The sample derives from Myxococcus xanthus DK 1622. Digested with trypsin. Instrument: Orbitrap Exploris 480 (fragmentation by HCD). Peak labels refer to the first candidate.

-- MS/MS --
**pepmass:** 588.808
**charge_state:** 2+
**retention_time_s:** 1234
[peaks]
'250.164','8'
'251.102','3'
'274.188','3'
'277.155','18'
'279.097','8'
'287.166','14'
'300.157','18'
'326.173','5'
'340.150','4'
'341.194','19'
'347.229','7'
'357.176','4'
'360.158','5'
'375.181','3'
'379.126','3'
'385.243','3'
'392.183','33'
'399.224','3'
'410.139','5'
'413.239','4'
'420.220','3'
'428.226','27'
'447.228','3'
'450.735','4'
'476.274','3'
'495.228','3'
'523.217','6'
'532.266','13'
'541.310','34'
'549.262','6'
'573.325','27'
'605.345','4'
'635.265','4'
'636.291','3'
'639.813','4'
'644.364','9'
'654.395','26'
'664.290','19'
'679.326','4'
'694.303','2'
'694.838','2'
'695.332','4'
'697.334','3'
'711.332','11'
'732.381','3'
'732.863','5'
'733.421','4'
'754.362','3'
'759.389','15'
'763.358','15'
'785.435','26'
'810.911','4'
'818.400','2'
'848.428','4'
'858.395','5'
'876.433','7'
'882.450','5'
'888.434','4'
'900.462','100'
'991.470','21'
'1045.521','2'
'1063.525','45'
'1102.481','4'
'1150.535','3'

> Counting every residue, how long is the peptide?
10 residues in total.

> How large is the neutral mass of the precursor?
With 1.00728 as the proton mass, (m/z − 1.00728) × 2 = 1175.601 Da.

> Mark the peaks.
341.194 y3, 428.226 y4, 541.310 y5, 654.395 y6, 785.435 y7, 900.462 y8, 450.735 y8(2+), 1063.525 y9, 532.266 y9(2+), 277.155 b2, 392.183 b3, 882.450 y8-H2O, 1045.521 y9-H2O, 251.102 int YD-CO, 279.097 int YD, 360.158 int DMI, 410.139 int YDM

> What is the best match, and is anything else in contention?
IYDMILSHGK
Estimated confidence: near certain, 99%
Probably mixed in: AIDLVDEASSR/2 at m/z 588.30, with 300.157 b3, 413.239 b4, 420.220 y4, 549.262 y5, 664.290 y6, 763.358 y7, 991.470 y9